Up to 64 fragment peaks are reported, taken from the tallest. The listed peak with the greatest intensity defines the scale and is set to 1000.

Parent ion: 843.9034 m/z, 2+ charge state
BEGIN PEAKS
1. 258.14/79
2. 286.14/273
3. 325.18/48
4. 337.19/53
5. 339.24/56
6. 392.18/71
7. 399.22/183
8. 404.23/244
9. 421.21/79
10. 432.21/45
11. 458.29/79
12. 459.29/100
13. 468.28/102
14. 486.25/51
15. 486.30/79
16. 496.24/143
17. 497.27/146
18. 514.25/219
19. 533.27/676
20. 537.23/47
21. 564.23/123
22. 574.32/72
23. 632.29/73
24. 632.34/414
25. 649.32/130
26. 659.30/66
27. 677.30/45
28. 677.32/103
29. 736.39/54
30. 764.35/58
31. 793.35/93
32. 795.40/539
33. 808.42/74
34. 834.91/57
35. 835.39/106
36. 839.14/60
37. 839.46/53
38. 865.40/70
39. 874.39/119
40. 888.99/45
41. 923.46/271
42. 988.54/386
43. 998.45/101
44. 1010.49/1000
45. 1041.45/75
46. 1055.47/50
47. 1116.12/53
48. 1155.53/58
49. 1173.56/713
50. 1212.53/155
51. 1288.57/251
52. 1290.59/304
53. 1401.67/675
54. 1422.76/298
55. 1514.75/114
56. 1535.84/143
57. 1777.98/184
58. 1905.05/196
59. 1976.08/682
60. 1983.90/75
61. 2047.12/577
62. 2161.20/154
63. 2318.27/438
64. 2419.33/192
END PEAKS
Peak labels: 258.14: a3, 286.14: b3, 392.18: internal LDY, 399.22: b4, 404.23: y3, 486.25: a5, 496.24: b5-H2O, 514.25: b5, 533.27: y4, 632.34: y5, 649.32: a6, 659.30: b6-H2O, 677.32: b6, 764.35: b7, 795.40: y6, 834.91: precursor-H2O^2, 835.39: precursor-NH3^2, 874.39: b8-H2O, 923.46: y7, 1010.49: y8, 1055.47: b9, 1155.53: y9-H2O, 1173.56: y9, 1288.57: y10, 1401.67: y11, 1514.75: y12
First choice: DGILDYSQYVEWAK (0.99)
Modified residues: none; Calculated mass: 1685.7937 Da; Precursor error: -0.9 ppm; Precursor neutral mass: 1685.792 Da

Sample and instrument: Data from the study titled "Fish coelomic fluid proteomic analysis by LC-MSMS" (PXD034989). Digestion protease: trypsin. Instrument of acquisition: timsTOF Pro.